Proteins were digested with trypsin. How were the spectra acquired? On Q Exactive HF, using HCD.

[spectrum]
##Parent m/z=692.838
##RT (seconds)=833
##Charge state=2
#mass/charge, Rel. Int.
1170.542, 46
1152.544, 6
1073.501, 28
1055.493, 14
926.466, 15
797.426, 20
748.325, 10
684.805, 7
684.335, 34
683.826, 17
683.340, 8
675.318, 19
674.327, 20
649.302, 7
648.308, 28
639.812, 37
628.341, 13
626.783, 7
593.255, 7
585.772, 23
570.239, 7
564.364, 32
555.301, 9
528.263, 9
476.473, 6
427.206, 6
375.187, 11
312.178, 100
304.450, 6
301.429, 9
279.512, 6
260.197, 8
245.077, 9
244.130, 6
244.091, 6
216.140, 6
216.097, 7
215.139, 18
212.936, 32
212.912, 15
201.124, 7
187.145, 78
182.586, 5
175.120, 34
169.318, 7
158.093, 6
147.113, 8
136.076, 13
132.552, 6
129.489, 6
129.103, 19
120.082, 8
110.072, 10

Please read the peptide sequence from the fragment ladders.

The uncharged mass of the precursor at m/z 692.838 (2+) is 1383.661 Da.

Here is the y series, read from the C-terminus and starting from water plus a proton (19.018):
y1 175.120: +156.102 = R
y2 312.178: +137.058 = H
y3 427.206: +115.028 = D
y4 555.301: +128.095 = K
y5 684.335: +129.034 = E
y6 797.426: +113.091 = L/I
y7 926.466: +129.040 = E
y9 1170.542: +244.076 = a gap (could be D + E, or M(+15.99) + P, in either order)
Subtracting the last y ion from MH+: 214.13 = a gap (could be L/I + T, in either order)

The b ions, taken from the N-terminus, build up from a proton (1.007):
b2 215.139: +214.132 = a gap (could be L/I + T, in either order)
b(n) 1073.501: +858.362 = an unassigned stretch
Step from the final b ion to the whole peptide (MH+ - H2O): 293.16 = a gap (could be H + R, in either order)

Putting the steps together: (214.132 Da)(244.076 Da)ELEKDHR. This is not a full sequence. I and L are not distinguished.

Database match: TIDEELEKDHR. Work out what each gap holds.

The gap of 214.132 is TI, calculated 214.132.
The gap of 244.076 is DE, calculated 244.070.
The peptide's calculated mass is 1383.663 Da.

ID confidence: very strong
Interpreted peaks: imm H = 110.07 | y1-NH3 = 158.09 | y1 = 175.12 | a2 = 187.15 | b2 = 215.14 | b2 13C = 216.14 | int(KD) = 244.13 | int(DE) = 245.08 | y2 = 312.18 | y3 = 427.21 | y8++ = 528.26 | y4 = 555.30 | b5-H2O = 570.24 | y9++ = 585.77 | p-H2O++ = 683.83 | y5 = 684.34 | y6 = 797.43 | y7 = 926.47 | b9 = 1073.50 | y9-H2O = 1152.54 | y9 = 1170.54